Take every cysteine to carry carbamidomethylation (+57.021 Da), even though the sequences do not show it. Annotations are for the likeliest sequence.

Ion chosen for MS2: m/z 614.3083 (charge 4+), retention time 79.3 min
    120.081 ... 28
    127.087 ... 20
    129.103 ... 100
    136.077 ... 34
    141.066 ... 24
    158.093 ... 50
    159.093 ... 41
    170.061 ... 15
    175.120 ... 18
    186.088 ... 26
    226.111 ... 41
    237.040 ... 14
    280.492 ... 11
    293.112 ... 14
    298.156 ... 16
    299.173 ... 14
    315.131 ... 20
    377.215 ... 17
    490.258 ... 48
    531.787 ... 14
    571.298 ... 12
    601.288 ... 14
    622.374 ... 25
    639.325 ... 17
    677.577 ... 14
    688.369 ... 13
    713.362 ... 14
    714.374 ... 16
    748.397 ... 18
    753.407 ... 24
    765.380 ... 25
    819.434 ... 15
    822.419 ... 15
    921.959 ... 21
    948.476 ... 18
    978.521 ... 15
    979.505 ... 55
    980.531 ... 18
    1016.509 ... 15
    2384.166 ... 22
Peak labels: [(175.120, "y1 +R"), (622.374, "y5"), (753.407, "y6 +M"), (377.215, "y6++"), (979.505, "y8 +PE"), (490.258, "y8++"), (186.088, "b2 +NA"), (315.131, "b3 +E"), (158.093, "a2"), (299.173, "internal NAI"), (136.077, "imm(Y)")]
Top candidate: NAENAIEALKEYEPEMGKVYR - 0.90
Calculated mass: 2453.1897 Da
Mass error: +5.9 ppm
Matched intensity: 35%
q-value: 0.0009
Observed mass: 2453.204 Da
Order not shown by the fragments: N1-A2, N4-E13, P14-E15, G17-Y20

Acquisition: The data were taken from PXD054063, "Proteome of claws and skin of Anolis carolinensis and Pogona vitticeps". The study covers Anolis carolinensis and Pogona vitticeps. The proteins were cleaved with trypsin. Which instrument and fragmentation? Orbitrap Exploris 480 and HCD.